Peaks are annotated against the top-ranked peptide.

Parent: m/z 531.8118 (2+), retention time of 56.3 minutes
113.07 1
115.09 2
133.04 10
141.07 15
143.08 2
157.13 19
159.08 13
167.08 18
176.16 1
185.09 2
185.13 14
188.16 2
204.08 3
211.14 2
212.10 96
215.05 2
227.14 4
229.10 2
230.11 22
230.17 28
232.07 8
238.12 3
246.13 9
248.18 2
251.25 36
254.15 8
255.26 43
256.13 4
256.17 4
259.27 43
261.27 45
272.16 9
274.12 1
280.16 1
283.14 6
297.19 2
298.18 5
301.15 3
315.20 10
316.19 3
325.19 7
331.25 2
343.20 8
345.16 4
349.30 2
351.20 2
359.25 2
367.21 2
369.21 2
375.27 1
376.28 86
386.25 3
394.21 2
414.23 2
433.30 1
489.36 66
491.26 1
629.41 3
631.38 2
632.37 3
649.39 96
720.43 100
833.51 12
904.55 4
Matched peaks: 720.43: y4 | 649.39: y3 | 212.10: b3-H2O | 376.28: y1 | 489.36: y2 | 230.17: cleaved tag | 230.11: b3 | 157.13: int AL-CO | 141.07: b2-H2O | 185.13: int AL | 159.08: b2 | 833.51: y5 | 133.04: imm(C(cam)) | 315.20: a4 | 272.16: int SAL | 246.13: int C[Carbamidomethyl]L-CO | 254.15: int SAL-H2O | 343.20: b4 | 232.07: int AC[Carbamidomethyl] | 325.19: b4-H2O | 345.16: int LAC[Carbamidomethyl] | 904.55: y6 | 256.17: int ALA | 204.08: int AC[Carbamidomethyl]-CO | 632.37: y3-NH3 | 359.25: y1-NH3 | 631.38: y3-H2O | 414.23: b5 | 274.12: int C[Carbamidomethyl]L
Sequence: ASALAC[Carbamidomethyl]LK[TMT6plex], probability 99%
Intensity explained: 72%
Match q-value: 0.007
Stretches of unproven order: A1-S2

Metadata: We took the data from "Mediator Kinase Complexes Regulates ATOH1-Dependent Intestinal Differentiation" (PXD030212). Sample organism: Mus musculus. The study asks how the Mediator kinases CDK8 and CDK19 control intestinal secretory cell differentiation. Mouse small intestinal organoids lacking both kinases were compared with wild-type organoids by phospho-proteomics, and Mediator and SWI/SNF interactors were identified by immunoprecipitation (MED1, MED12, ARID1A, IgG controls). The one deposited run is a TMT-multiplexed mix of conditions. Recorded for this sample: material: small intestinal organoids. The enzyme used for digestion was trypsin. Note that the instrument was Orbitrap Exploris 480.